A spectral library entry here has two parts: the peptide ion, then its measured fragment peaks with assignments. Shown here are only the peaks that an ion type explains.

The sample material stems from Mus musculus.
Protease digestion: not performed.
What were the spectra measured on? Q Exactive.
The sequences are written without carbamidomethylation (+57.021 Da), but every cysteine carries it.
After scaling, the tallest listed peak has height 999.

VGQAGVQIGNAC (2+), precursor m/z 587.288
101.07,185 imm(Q);
129.10,194 a2;
133.04,195 imm(C(cam));
157.10,88 b2;
172.07,77 int(GN);
179.05,999 y1;
200.14,69 int(VQ-28);
228.13,147 int(VQ);
243.11,196 int(GNA);
250.08,474 y2;
257.12,54 int(GQA);
285.15,279 b3;
328.19,49 a4;
339.16,71 b4-17;
356.19,203 b4;
364.13,43 y3;
385.22,62 a5;
396.19,134 b5-17;
404.12,95 y4-17;
413.21,147 b5;
421.15,81 y4;
495.26,58 b6-17;
512.28,107 b6;
517.21,62 y5-17;
534.23,89 y5;
623.31,83 b7-17;
640.34,160 b7
Est. probability: 99%

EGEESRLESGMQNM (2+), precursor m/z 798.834
102.05,312 a1;
104.05,937 imm(M);
150.06,338 y1;
247.07,554 y2-17;
264.10,754 y2;
374.15,334 y3-18;
375.13,236 y3-17;
688.28,324 b6;
801.37,358 b7;
912.40,398 b8-18;
930.41,889 b8;
999.43,304 b9-18;
1017.45,410 b9;
1056.46,689 b10-18;
1074.47,694 b10;
1177.51,506 a11;
1187.50,470 b11-18;
1205.51,999 b11;
1305.56,231 a12;
1333.57,804 b12
Est. probability: 98%

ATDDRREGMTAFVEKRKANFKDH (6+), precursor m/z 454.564
110.07,324 imm(H);
120.08,617 imm(F);
145.10,77 a2;
156.08,313 y1;
173.09,44 b2;
189.09,38 int(TD-28);
217.08,60 int(TD);
253.09,44 y2-18;
271.10,101 y2;
399.20,29 y3;
901.41,113 b8;
1004.46,214 a9;
1032.45,199 b9;
1105.50,211 a10;
1115.48,252 b10-18;
1126.62,70 y9-17;
1133.50,365 b10;
1143.64,295 y9;
1176.54,137 a11;
1204.53,162 b11;
1254.67,235 y10-18;
1272.68,347 y10;
1351.60,44 b12;
1353.74,69 y11-18;
1371.75,482 y11;
1500.80,196 y12-18;
1518.82,480 y12;
2435.23,355 y20;
2550.26,266 y21;
2633.28,459 y22-18;
2651.30,999 y22
Est. probability: 99%

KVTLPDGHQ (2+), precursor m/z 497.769
101.11,56 a1;
110.07,291 imm(H);
130.05,118 y1-17;
147.08,183 y1;
210.16,55 b2-18;
211.14,89 b2-17;
228.17,108 b2;
284.13,126 y2;
341.15,205 y3;
407.17,236 int(PDGH);
414.31,69 a4;
442.30,87 b4;
535.22,144 y5-18;
536.21,60 y5-17;
553.23,999 y5;
666.32,134 y6;
749.35,65 y7-18;
767.36,434 y7;
866.43,171 y8;
994.53,652 precursor
Est. probability: 99%